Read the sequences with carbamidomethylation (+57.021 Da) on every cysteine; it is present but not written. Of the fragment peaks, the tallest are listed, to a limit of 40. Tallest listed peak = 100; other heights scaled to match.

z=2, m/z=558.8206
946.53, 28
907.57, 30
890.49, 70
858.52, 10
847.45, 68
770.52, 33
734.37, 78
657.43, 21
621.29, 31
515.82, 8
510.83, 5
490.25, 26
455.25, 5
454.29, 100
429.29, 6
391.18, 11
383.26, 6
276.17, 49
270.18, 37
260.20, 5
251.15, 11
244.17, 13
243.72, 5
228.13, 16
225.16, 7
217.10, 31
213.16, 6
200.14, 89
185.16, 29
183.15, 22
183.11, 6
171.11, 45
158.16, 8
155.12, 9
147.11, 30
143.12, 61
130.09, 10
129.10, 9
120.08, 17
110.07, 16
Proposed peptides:
* GIVILMVDEK [secure, 99%]
Molecular formula: C50H89N11O15S | Theoretical neutral mass: 1115.6260 Da | Precursor error: +0.6 ppm | Intensity explained: 44% | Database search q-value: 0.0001 | From protein: Exosome RNA helicase MTR4 (MTREX, P42285) | Taxon: Homo sapiens | Order not fixed by the main ion series: G1-I2, D8-E9
Peaks accounted for: y(1)-H2O 129.10, y(1)-NH3 130.09, a(2) 143.12, y(1) 147.11, b(2) 171.11, internal IV-CO 185.16, internal IV 213.16, b(3) 270.18, b(4) 383.26, y(3) 391.18, y(4) 490.25, y(5) 621.29, y(6) 734.37, y(7) 847.45, y(8) 946.53

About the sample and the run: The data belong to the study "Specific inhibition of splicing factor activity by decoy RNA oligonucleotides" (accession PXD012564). The origin of the sample is Homo sapiens. Recorded for this sample: strain: HEK293; material: nuclear extract; extract: biotinylated RNA oligonucleotide pull-down. Digestion: trypsin. Instrument = Q Exactive. Charge deconvolution was applied to those fragments whose charge was readable.